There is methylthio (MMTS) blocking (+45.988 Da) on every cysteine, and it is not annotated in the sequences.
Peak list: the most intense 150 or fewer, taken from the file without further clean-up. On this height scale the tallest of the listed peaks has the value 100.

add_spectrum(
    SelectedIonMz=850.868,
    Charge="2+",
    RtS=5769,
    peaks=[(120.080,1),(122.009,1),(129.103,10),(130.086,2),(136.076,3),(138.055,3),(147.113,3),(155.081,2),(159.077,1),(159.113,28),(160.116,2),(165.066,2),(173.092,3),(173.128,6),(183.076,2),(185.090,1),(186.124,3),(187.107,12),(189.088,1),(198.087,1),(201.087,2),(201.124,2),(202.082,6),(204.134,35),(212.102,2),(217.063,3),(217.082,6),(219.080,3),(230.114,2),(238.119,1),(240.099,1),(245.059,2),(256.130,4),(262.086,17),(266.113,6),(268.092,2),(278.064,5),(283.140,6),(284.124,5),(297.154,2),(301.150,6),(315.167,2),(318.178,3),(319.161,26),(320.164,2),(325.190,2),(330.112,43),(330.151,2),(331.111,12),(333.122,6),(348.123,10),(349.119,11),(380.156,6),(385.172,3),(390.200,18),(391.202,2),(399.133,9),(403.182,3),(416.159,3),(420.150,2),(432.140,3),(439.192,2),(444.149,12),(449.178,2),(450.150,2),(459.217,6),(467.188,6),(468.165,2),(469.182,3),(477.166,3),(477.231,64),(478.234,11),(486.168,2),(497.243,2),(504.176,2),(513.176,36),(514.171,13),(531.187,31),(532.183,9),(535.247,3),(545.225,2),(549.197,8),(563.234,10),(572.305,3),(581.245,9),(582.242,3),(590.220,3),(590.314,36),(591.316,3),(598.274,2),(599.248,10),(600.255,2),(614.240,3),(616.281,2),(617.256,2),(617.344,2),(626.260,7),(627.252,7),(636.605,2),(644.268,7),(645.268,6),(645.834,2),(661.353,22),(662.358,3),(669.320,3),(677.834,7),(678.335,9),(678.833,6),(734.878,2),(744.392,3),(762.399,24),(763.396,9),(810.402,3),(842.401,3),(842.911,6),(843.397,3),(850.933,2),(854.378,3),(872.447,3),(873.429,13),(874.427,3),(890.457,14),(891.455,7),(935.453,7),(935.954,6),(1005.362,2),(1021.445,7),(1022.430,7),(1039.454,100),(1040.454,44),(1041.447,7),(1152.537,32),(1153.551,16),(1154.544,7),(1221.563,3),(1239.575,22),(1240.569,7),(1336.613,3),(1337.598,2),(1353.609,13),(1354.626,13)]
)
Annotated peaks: 147.11 = y1 +K; 204.13 = y2 +G; 319.16 = y3 +D; 390.20 = y4 +A; 477.23 = y5 +S; 590.31 = y6 +L; 661.35 = y7 +A; 762.40 = y8 +T; 890.46 = y9 +Q; 1039.45 = y10 +C; 1152.54 = y11 +I; 1239.58 = y12 +S; 1353.61 = y13 +N; 201.09 = b2 +EA; 348.12 = b3 +M[Oxidation]; 549.20 = b5 +NS; 129.10 = y1-H2O; 130.09 = y1-NH3; 186.12 = y2-H2O; 187.11 = y2-NH3; 301.15 = y3-H2O; 459.22 = y5-H2O; 572.31 = y6-H2O; 744.39 = y8-H2O; 872.45 = y9-H2O; 873.43 = y9-NH3; 1021.45 = y10-H2O; 1022.43 = y10-NH3; 1221.56 = y12-H2O; 183.08 = b2-H2O; 284.12 = b3-CH4SO; 330.11 = b3-H2O; 531.19 = b5-H2O; 644.27 = b6-H2O; 173.09 = a2; 159.08 = int(SA); 173.13 = int(SI-CO); 201.12 = int(SI); 202.08 = int(NS); 212.10 = int(QT-H2O); 219.08 = int(AM[Oxidation]); 230.11 = int(QT); 262.09 = int(M[Oxidation]N); 278.06 = int(CQ); 297.15 = int(NSI-H2O); 315.17 = int(NSI); 333.12 = int(AM[Oxidation]N); 349.12 = int(M[Oxidation]NS); 450.15 = int(CQTA); 320.16 = y3 13C; 391.20 = y4 13C; 478.23 = y5 13C; 591.32 = y6 13C; 645.27 = b6-H2O 13C; 662.36 = y7 13C; 763.40 = y8 13C; 874.43 = y9-NH3 13C; 891.46 = y9 13C; 1040.45 = y10 13C; 1240.57 = y12 13C
Suggested sequence: EAM[Oxidation]NSICQTALSADGK (prob. 0.99)
Formula: C66H113N19O27S3
Monoisotopic mass: 1699.7215 Da
Explained intensity: 65%
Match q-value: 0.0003
Source protein: ORC ubiquitin ligase 1 (OBI1, Q5W0B1)
Position in protein: 265-280
Taxon: Homo sapiens
Residues the ladder does not order: E1-A2

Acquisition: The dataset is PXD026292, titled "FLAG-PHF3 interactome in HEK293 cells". The sample analysed here came from Homo sapiens. Sample conditions: strain: HEK293T; material: cells (anti-FLAG immunoprecipitate); treatment: empty vector control; time: 48 h after transfection; extract: glycine eluate, trypsin digest. Peptides were generated by digestion with trypsin. Precursors were fragmented using HCD; instrument: Q Exactive.